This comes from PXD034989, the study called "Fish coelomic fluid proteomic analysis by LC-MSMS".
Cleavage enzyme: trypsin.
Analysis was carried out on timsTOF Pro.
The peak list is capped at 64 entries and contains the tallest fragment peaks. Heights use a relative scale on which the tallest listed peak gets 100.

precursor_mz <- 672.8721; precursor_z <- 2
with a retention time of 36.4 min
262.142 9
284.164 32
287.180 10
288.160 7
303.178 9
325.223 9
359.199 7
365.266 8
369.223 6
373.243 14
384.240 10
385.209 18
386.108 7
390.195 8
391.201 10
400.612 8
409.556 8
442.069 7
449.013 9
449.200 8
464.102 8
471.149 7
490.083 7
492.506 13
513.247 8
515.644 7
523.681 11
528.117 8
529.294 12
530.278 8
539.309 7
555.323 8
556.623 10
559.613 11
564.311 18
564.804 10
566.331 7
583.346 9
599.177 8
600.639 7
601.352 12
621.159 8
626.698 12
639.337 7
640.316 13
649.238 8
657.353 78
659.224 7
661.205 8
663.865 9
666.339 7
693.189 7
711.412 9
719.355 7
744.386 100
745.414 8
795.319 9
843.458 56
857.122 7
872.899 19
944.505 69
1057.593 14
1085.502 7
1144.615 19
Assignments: 288.160 b3 | 385.209 int. TVSP | 390.195 y3 | 529.294 y10++ | 564.311 y11-NH3++ | 583.346 b6-H2O | 601.352 b6 | 639.337 y6-H2O | 657.353 y6 | 663.865 precursor-H2O++ | 744.386 y7 | 843.458 y8 | 944.505 y9 | 1057.593 y10 | 1144.615 y11
Assignment: VTSLTVSPAVENK
Confidence: confident, 99%
Modified residues: none
Matched intensity: 49%
Backbone bonds with an ion: 7 of 12
Protein match: Uncharacterized LOC116054692 (LOC116054692, A0A8C9Y2M6)
Residues: 72-84
Observed mass: 1343.730 Da
Residues the ladder does not order: V1-T2, P8-V10, E11-K13